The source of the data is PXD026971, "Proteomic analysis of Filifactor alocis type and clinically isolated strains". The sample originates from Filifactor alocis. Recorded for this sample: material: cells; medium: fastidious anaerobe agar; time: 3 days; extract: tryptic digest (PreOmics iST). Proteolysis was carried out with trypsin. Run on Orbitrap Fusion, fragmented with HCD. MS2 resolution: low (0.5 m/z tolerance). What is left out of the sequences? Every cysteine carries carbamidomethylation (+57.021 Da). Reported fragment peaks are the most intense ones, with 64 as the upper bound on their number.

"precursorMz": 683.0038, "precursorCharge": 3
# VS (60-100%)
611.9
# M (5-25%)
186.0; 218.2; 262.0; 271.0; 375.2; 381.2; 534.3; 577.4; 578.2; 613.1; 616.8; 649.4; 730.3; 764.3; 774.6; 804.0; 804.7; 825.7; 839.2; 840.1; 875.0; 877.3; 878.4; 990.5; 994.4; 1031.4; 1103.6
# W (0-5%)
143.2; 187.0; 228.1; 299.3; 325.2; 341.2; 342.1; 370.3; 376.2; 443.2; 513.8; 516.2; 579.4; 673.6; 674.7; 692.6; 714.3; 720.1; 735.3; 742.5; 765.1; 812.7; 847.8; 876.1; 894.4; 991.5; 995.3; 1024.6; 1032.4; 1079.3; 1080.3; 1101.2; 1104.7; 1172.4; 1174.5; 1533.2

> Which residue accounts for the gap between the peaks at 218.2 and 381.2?
The gap amounts to 163.0; the matching residue is tyrosine (Y) at residue mass 163.1.

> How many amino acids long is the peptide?
20 residues long.

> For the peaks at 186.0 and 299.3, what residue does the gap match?
gap=113.3; residue=leucine or isoleucine (L/I); residue mass=113.1

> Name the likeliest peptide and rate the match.
* AGGLAAFIDAEHAMDPVYAK, almost certain

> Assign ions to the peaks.
  875.0 y16++
  804.0 y14++
  877.3 y8-NH3
  577.4 y5 or b12++
  271.0 a4
  839.2 y15++
  878.4 y8-NH3 isotope
  616.8 y11++
  186.0 b3
  1031.4 y9
  381.2 y3
  218.2 y2
  730.3 y13++
  370.3 b5
  299.3 b4
  1032.4 y9 isotope
  894.4 y8
  516.2 y9++

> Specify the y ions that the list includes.
y2, y3, y8, y9, y11, y13, y14, y15 and y16.

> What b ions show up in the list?
b3, b4 and b5.

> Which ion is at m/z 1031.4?
Assignment for m/z 1031.4: y9, i.e. the last 9 residues (HAMDPVYAK), charge 1+.

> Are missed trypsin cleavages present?
No, none.